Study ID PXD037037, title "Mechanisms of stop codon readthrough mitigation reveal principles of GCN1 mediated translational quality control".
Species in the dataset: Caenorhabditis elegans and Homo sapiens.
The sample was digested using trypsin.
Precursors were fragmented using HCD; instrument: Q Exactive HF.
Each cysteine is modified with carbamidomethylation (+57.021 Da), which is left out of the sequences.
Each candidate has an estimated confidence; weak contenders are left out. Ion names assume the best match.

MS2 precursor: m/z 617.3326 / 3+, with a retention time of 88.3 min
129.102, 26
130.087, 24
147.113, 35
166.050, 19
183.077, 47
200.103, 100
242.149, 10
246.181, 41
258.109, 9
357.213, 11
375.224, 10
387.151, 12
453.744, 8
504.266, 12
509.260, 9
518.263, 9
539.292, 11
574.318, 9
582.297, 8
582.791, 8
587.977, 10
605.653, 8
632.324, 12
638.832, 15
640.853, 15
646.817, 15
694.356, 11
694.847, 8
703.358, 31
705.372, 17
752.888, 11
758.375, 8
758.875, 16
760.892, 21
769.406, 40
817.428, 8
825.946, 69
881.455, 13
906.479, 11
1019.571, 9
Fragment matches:
147.11,y1
246.18,y2
375.22,y3
504.27,y4
632.32,y5
640.85,y10 2+
705.37,y11 2+
769.41,y12 2+
825.95,y13 2+
200.10,b2
129.10,y1-H2O
130.09,y1-NH3
357.21,y3-H2O
760.89,y12-NH3 2+
817.43,y13-NH3 2+
881.46,y14-NH3 2+
183.08,b2-NH3
242.15,int QL
258.11,int QE
387.15,int QEE
Peptide call: AQLQELREHIQEEVK - confident, 99%
PTMs: none; Elemental formula: C79H132N24O27; Intensity explained: 69%; Bonds covered: 9 of 14; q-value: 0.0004; Protein's organism: Caenorhabditis elegans; Residues the ladder does not order: A1-Q2, L6-I10